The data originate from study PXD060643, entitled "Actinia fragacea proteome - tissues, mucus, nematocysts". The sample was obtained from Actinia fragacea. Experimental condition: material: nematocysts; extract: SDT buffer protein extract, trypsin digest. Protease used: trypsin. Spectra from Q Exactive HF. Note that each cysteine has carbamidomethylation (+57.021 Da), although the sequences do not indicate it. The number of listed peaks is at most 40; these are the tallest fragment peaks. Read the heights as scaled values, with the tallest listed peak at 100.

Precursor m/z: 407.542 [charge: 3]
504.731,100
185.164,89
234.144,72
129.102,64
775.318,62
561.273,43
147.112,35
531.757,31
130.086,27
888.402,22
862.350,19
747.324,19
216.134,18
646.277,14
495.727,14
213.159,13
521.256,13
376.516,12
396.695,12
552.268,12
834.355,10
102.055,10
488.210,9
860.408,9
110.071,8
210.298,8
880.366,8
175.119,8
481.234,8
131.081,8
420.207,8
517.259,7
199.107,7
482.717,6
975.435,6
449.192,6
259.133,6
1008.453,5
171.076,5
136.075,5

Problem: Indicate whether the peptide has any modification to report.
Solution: No.

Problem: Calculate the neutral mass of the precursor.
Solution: Neutral mass = 3 × (m/z − 1.00728) = 1219.604 Da.

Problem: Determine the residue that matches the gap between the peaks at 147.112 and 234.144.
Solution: The peaks are 87.032 apart, matching serine (S) with residue mass 87.032.

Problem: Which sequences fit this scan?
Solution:
1. VITDRDTGESK	0.99

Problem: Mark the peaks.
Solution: E immonium = 102.06, y1-H2O = 129.10, y1-NH3 = 130.09, y1 = 147.11, a2 = 185.16, b2 = 213.16, y2-H2O = 216.13, y2 = 234.14, y7 2+ = 396.70, y4 = 420.21, int TDRD = 488.21, y9-H2O 2+ = 495.73, y9 2+ = 504.73, y5 = 521.26, y10-H2O 2+ = 552.27, y10 2+ = 561.27, y9 = 1008.45